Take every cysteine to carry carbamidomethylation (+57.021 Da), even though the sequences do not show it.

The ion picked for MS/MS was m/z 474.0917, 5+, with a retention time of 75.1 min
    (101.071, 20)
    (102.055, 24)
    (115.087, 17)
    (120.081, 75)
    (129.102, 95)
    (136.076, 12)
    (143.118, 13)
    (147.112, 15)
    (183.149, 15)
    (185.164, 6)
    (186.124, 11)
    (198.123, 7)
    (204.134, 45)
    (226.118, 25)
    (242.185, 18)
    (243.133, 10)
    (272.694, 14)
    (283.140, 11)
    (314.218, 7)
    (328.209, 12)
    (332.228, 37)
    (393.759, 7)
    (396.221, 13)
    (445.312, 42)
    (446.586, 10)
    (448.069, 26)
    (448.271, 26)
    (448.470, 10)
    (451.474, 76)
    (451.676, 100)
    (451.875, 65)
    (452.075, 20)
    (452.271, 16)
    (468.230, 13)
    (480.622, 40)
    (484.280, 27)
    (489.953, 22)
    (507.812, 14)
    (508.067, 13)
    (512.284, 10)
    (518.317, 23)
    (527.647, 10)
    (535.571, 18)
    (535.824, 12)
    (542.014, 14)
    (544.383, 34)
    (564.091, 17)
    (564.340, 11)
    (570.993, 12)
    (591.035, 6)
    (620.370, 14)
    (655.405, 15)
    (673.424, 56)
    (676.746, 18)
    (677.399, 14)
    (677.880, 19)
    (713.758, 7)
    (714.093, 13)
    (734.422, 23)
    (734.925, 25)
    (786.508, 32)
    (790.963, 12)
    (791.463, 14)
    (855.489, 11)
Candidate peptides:
* LPQGLSFAKRLQQLIEVLKGK | 0.99
Modifications: none; Elemental formula: C109H188N30O28; Precursor error: +0.5 ppm; Matched intensity: 67%; Observed mass: 2365.422 Da
Fragment assignments:
    (101.071, 20) (imm. Q)
    (102.055, 24) (imm. E)
    (115.087, 17) (n/a)
    (120.081, 75) (imm. F)
    (129.102, 95) (y1-H2O)
    (136.076, 12) (n/a)
    (143.118, 13) (n/a)
    (147.112, 15) (y1)
    (183.149, 15) (a2)
    (185.164, 6) (n/a)
    (186.124, 11) (y2-H2O)
    (198.123, 7) (n/a)
    (204.134, 45) (y2)
    (226.118, 25) (n/a)
    (242.185, 18) (n/a)
    (243.133, 10) (n/a)
    (272.694, 14) (y5(2+))
    (283.140, 11) (int. PQG)
    (314.218, 7) (y3-H2O)
    (328.209, 12) (y6-H2O(2+))
    (332.228, 37) (y3)
    (393.759, 7) (y7(2+))
    (396.221, 13) (b4)
    (445.312, 42) (y4)
    (446.586, 10) (n/a)
    (448.069, 26) (n/a)
    (448.271, 26) (n/a)
    (448.470, 10) (n/a)
    (451.474, 76) (y20(5+))
    (451.676, 100) (y20(5+) iso1)
    (451.875, 65) (y20(5+) iso2)
    (452.075, 20) (y20(5+) iso3)
    (452.271, 16) (n/a)
    (468.230, 13) (n/a)
    (480.622, 40) (n/a)
    (484.280, 27) (n/a)
    (489.953, 22) (b13(3+))
    (507.812, 14) (n/a)
    (508.067, 13) (n/a)
    (512.284, 10) (n/a)
    (518.317, 23) (n/a)
    (527.647, 10) (b14(3+))
    (535.571, 18) (n/a)
    (535.824, 12) (n/a)
    (542.014, 14) (y14(3+))
    (544.383, 34) (y5)
    (564.091, 17) (n/a)
    (564.340, 11) (n/a)
    (570.993, 12) (n/a)
    (591.035, 6) (y15(3+))
    (620.370, 14) (n/a)
    (655.405, 15) (y6-H2O)
    (673.424, 56) (y6)
    (676.746, 18) (y18(3+))
    (677.399, 14) (n/a)
    (677.880, 19) (n/a)
    (713.758, 7) (n/a)
    (714.093, 13) (n/a)
    (734.422, 23) (b13(2+))
    (734.925, 25) (b13(2+) iso1)
    (786.508, 32) (y7)
    (790.963, 12) (b14(2+))
    (791.463, 14) (b14(2+) iso1)
    (855.489, 11) (n/a)

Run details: Source organism: Homo sapiens. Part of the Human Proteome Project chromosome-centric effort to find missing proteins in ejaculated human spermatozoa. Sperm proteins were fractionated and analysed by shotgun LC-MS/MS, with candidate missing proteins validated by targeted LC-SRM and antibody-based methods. Sample details: material: ejaculated spermatozoa. The sample was digested using trypsin. Fragmentation | HCD.